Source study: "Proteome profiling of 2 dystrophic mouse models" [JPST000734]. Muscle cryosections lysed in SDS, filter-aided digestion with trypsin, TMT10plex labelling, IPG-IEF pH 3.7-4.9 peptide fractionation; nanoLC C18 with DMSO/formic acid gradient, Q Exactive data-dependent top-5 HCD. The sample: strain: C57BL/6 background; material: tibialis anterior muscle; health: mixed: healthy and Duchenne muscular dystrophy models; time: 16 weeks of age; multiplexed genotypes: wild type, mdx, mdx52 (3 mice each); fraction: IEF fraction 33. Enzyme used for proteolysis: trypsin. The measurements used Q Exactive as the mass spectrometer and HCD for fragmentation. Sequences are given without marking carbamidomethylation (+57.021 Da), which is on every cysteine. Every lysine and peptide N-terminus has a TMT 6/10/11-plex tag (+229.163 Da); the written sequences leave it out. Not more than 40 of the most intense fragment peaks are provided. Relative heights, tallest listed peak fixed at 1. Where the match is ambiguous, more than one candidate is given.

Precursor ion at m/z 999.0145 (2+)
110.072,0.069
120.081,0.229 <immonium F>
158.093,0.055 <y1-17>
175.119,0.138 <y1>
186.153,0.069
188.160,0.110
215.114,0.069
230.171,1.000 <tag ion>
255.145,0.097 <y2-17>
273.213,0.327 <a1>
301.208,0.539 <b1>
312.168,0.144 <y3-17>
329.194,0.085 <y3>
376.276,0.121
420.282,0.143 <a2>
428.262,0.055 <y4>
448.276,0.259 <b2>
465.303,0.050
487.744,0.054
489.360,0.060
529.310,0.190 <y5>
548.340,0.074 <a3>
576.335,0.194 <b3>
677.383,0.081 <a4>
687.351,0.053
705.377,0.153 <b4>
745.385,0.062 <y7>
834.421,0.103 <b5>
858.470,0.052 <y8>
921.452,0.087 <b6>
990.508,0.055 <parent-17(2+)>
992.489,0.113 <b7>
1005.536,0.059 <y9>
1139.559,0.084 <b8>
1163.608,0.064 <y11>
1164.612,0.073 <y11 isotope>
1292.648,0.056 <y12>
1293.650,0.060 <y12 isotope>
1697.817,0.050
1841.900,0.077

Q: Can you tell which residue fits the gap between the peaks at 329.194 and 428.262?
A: Difference 99.068, in line with valine (V) (residue mass 99.068).

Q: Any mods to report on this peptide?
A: No modification to report.

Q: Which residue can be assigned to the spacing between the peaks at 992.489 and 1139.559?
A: The residue matching the gap of 147.070 is phenylalanine (F), residue mass 147.068.

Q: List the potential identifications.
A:
1. AFQEESAFLSETVGPR 99%

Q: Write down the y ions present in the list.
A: y1, y3, y4, y5, y7, y8, y9, y11 and y12.